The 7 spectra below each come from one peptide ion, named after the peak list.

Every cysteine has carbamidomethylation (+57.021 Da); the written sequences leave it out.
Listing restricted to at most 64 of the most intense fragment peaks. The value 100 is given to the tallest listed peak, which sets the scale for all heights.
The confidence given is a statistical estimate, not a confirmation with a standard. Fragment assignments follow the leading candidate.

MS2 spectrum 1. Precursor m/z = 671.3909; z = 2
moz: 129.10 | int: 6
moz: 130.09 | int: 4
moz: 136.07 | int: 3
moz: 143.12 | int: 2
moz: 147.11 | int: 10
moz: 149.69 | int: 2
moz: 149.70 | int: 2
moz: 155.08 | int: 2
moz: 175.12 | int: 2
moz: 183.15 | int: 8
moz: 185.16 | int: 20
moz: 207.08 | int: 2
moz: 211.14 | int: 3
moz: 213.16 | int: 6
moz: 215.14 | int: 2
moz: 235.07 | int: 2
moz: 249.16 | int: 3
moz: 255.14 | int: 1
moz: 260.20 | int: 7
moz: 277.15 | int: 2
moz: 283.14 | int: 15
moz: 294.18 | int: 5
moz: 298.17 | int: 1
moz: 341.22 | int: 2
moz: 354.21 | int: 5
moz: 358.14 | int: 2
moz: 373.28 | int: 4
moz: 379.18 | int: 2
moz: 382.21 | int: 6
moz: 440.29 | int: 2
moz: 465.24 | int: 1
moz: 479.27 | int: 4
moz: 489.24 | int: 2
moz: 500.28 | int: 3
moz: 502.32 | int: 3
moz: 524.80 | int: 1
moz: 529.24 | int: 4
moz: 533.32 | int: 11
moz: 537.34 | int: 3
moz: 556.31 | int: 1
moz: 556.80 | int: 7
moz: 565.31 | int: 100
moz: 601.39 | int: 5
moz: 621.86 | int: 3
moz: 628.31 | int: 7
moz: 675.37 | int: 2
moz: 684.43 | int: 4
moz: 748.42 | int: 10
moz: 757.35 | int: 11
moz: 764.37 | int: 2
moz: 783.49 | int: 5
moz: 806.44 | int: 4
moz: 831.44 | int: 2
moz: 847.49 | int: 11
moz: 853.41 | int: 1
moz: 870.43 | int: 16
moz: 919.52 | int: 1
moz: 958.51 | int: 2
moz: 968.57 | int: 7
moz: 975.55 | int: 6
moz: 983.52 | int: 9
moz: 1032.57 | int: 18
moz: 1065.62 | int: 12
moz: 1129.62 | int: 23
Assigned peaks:
y1 +K	147.11
y2 +I	260.20
y3 +L	373.28
y4 +E	502.32
y5 +V	601.39
y6 +M[+15.9949]	748.42
y7 +V	847.49
y8 +Q	975.55
y9 +G	1032.57
y10 +P	1129.62
y10^2	565.31
y11^2 +L	621.86
b2 +VL	213.16
y1-H2O	129.10
y1-NH3	130.09
y6-CH4SO	684.43
y7-CH4SO	783.49
y8-NH3	958.51
y8-H2O^2	479.27
y9-CH4SO	968.57
y10-CH4SO	1065.62
y10-CH4SO^2	533.32
y10-H2O^2	556.31
y10-NH3^2	556.80
a2	185.16
PG internal	155.08
LP-CO internal	183.15
LP internal	211.14
PGQ internal	283.14
PGQV internal	382.21
M[+15.9949]VEL internal	489.24
PGQVM[+15.9949] internal	529.24
PGQVM[+15.9949]V internal	628.31
Candidate: VLPGQVM[+15.9949]VELIK
Certainty: 99%
Alternatives: nothing close
PTMs: oxidation on M7
Precursor error: -4.8 ppm
Share of listed intensity explained: 78%
Backbone bonds with an ion: 11 of 11
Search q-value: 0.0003
Precursor neutral mass: 1340.767 Da

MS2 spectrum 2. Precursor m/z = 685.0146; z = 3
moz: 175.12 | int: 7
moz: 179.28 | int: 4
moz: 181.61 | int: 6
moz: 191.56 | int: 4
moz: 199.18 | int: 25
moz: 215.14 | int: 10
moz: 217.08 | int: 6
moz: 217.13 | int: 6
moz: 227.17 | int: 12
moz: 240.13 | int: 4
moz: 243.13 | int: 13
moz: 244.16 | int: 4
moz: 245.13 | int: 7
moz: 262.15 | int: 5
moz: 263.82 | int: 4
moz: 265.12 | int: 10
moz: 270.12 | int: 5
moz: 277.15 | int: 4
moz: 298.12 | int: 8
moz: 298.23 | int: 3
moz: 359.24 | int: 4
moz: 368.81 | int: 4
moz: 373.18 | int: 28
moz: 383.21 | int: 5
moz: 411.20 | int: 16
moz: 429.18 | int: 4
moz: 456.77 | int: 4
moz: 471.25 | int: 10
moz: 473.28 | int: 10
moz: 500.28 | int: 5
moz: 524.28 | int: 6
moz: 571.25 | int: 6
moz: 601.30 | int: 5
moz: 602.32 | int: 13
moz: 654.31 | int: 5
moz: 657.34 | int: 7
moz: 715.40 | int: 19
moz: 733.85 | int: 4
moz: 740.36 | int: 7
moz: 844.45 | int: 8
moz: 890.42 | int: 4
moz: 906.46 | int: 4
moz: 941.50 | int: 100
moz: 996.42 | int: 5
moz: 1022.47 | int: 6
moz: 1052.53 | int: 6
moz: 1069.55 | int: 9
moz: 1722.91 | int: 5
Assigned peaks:
y1 +R	175.12
y3 +AI	359.24
y4 +N	473.28
y5 +E	602.32
y6 +L	715.40
y7 +E	844.45
y8 +P	941.50
y8^2	471.25
y9 +Q	1069.55
y11^2 +PF	657.34
b2 +[-17.0265]-QW	298.12
b3 +I	411.20
b4 +I	524.28
b6 +DT	740.36
y9-NH3	1052.53
a2	270.12
a3	383.21
II-CO internal	199.18
EL-CO internal	215.14
DT internal	217.08
PF-CO internal	217.13
II internal	227.17
EL internal	243.13
PF internal	245.13
PFQ internal	373.18
Candidate: [-17.0265]-QWIIDTPFQPELENAIR
Certainty: 99%
Alternatives: nothing close
PTMs: cyclisation to pyroglutamate on the N-terminus
Precursor error: -4.7 ppm
Share of listed intensity explained: 76%
Backbone bonds with an ion: 12 of 16
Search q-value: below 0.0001
Precursor neutral mass: 2052.022 Da

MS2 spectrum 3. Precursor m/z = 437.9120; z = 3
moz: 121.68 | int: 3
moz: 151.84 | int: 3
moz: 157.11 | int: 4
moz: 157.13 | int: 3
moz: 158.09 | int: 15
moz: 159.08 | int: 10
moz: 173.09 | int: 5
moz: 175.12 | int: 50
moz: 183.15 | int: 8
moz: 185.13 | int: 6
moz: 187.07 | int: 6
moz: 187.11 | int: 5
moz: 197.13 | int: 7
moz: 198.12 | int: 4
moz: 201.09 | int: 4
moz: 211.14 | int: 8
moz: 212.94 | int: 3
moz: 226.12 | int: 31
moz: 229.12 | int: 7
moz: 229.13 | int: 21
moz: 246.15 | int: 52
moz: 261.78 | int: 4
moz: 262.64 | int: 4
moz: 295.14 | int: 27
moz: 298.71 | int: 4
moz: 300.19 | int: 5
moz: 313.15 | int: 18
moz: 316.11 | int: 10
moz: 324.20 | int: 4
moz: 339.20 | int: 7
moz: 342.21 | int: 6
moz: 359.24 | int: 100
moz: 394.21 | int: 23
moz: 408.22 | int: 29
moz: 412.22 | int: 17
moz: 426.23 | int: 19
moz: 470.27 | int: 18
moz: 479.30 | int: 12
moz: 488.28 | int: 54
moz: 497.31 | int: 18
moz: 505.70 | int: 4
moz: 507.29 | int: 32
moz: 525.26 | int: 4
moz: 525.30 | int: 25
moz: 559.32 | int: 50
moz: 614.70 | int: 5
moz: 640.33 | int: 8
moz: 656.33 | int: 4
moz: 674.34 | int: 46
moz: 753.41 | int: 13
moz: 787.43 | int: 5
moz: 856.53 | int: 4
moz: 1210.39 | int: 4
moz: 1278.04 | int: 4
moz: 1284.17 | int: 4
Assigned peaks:
y1 +R	175.12
y2 +A	246.15
y3 +I	359.24
y4 +E	488.28
y5 +A	559.32
y6 +D	674.34
y7 +L	787.43
b2 +LP	211.14
b3 +Q	339.20
b4 +S	426.23
b5 +V	525.30
b7 +LD	753.41
y1-H2O	157.11
y1-NH3	158.09
y2-NH3	229.13
y3-NH3	342.21
y4-H2O	470.27
y6-H2O	656.33
b4-H2O	408.22
b5-H2O	507.29
a2	183.15
a5	497.31
IA-CO internal	157.13
DA-CO internal	159.08
AE-CO internal	173.09
IA internal	185.13
DA internal	187.07
SV internal	187.11
PQ-CO internal	198.12
AE internal	201.09
PQ internal	226.12
LD internal	229.12
PQS-H2O internal	295.14
SVL internal	300.19
PQS internal	313.15
DAE internal	316.11
PQSV internal	412.22
PQSVLD internal	640.33
Candidate: LPQSVLDAEIAR
Certainty: 99%
Alternatives: nothing close
PTMs: none
Precursor error: -4.0 ppm
Share of listed intensity explained: 89%
Backbone bonds with an ion: 10 of 11
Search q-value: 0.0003
Precursor neutral mass: 1310.714 Da

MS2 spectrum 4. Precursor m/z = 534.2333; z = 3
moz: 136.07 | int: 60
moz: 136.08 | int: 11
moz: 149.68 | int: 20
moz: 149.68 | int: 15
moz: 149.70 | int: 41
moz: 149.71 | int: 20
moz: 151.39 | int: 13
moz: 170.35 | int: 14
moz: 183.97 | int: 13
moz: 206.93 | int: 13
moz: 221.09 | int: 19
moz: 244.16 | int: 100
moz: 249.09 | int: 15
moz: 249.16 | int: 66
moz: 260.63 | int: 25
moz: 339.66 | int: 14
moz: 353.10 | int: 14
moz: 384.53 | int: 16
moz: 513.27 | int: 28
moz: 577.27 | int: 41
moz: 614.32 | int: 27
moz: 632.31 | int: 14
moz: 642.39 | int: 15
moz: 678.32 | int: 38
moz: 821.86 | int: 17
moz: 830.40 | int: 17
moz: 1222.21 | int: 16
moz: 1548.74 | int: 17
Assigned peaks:
y4^2	260.63
y5 +G	577.27
y6 +T	678.32
y6^2	339.66
b2 +M[+15.9949]T	249.09
y5-CH4SO	513.27
y6-CH4SO	614.32
y8-CH4SO	830.40
a2	221.09
Candidate: M[+15.9949]TSVGSQDTTGPM[+15.9949]TR
Certainty: 90%
Alternatives: nothing close
PTMs: oxidation on M1 and oxidation on M13
Precursor error: -5.5 ppm
Share of listed intensity explained: 31%
Backbone bonds with an ion: 4 of 14
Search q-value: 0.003
Precursor neutral mass: 1599.678 Da

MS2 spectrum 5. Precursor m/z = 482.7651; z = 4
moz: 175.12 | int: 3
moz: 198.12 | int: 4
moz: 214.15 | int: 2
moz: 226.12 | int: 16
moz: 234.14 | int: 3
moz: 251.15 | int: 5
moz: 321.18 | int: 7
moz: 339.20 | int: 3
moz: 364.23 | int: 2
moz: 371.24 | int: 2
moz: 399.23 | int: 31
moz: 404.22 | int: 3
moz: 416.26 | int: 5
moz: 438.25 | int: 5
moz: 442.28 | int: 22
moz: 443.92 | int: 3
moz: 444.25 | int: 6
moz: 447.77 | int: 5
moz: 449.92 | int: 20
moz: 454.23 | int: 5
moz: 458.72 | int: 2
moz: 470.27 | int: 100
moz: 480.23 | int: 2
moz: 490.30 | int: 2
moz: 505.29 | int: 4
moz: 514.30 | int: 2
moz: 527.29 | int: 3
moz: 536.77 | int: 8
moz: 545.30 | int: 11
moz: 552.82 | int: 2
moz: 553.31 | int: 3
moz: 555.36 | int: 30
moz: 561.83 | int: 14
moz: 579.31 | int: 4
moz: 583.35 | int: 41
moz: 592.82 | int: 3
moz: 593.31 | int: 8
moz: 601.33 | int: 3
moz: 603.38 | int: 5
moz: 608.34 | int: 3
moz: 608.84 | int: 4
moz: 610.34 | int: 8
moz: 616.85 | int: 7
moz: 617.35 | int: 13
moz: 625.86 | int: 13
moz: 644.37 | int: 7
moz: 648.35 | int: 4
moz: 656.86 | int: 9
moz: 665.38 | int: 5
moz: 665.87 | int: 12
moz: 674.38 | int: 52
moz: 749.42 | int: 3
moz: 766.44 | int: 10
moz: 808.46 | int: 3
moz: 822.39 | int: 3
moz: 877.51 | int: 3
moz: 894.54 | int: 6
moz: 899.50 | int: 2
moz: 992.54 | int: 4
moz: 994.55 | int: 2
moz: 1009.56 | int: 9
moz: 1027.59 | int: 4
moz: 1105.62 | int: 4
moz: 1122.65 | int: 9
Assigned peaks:
y1 +R	175.12
y3 +QL	416.26
y4 +E	545.30
y5 +V	644.37
b2 +IH	251.15
b3 +L	364.23
b4 +Y	527.29
b7^2 +DHH	458.72
b9^2 +VG	536.77
b10^2 +L	593.31
y3-NH3	399.23
Candidate: IHLYDHHVGLVVEQLR
Certainty: 90%
Alternatives: nothing close
PTMs: none
Precursor error: -6.0 ppm
Share of listed intensity explained: 14%
Backbone bonds with an ion: 10 of 15
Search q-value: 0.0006
Precursor neutral mass: 1927.031 Da

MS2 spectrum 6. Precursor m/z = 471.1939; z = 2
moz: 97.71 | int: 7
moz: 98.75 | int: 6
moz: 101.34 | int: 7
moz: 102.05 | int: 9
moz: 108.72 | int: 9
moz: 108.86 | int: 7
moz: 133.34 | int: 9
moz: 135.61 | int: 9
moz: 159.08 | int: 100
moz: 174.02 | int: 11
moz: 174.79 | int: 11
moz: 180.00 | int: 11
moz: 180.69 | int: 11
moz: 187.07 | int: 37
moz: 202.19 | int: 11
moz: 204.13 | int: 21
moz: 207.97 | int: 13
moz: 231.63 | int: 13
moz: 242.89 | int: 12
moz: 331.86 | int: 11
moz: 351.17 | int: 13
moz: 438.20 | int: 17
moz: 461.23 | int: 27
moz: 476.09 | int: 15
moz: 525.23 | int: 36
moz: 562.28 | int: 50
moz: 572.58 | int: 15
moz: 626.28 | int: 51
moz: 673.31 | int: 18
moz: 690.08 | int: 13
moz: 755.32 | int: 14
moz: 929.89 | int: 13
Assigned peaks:
y2 +GK	204.13
y3 +M[+15.9949]	351.17
y4 +S	438.20
y5 +S	525.23
y6 +T	626.28
y7 +E	755.32
b2 +DA	187.07
y5-CH4SO	461.23
y6-CH4SO	562.28
a2	159.08
immonium E	102.05
Candidate: DAETSSM[+15.9949]GK
Certainty: 99%
Alternatives: nothing close
PTMs: oxidation on M7
Precursor error: -8.0 ppm
Share of listed intensity explained: 62%
Backbone bonds with an ion: 6 of 8
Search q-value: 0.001
Precursor neutral mass: 940.373 Da

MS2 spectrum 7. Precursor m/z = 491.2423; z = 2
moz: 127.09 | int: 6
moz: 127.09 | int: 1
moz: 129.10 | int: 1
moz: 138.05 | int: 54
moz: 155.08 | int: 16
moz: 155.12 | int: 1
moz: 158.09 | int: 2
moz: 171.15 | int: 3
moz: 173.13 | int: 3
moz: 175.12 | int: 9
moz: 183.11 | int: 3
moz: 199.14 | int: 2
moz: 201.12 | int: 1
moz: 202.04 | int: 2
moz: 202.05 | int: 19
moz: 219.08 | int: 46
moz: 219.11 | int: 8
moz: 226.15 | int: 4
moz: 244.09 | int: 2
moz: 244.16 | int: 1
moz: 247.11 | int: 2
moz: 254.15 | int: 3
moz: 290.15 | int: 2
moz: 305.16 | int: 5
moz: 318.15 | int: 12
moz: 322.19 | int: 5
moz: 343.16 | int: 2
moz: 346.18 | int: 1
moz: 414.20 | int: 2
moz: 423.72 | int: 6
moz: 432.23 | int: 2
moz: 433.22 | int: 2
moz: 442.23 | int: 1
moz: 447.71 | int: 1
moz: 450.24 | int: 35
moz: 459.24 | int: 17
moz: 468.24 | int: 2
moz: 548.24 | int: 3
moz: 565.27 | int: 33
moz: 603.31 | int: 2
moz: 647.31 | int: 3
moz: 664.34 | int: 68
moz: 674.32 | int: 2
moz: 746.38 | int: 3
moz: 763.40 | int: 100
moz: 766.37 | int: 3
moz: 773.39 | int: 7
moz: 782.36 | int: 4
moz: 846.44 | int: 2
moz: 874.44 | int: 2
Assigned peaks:
y1 +R	175.12
y2 +F	322.19
y3 +Q	450.24
y4 +D	565.27
y5 +V	664.34
y6 +V	763.40
b2 +AM[+15.9949]	219.08
b3 +V	318.15
y1-NH3	158.09
y2-NH3	305.16
y3-H2O	432.23
y3-NH3	433.22
y4-NH3	548.24
y5-NH3	647.31
y6-NH3	746.38
y7-CH4SO	846.44
b2-CH4SO	155.08
b3-CH4SO	254.15
b5-CH4SO	468.24
a3	290.15
precursor-CH4SO^2	459.24
VV-CO internal	171.15
VV internal	199.14
M[+15.9949]V-CO internal	219.11
DQ internal	244.09
M[+15.9949]V internal	247.11
VDQ internal	343.16
M[+15.9949]VV internal	346.18
VVDQ internal	442.23
Candidate: AM[+15.9949]VVDQFR
Certainty: 99%
Alternatives: nothing close
PTMs: oxidation on M2
Precursor error: -5.0 ppm
Share of listed intensity explained: 75%
Backbone bonds with an ion: 6 of 7
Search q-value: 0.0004
Precursor neutral mass: 980.470 Da

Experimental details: The peptides result from digestion with trypsin. Tandem mass spectra were obtained on Orbitrap Fusion Lumos by means of HCD fragmentation.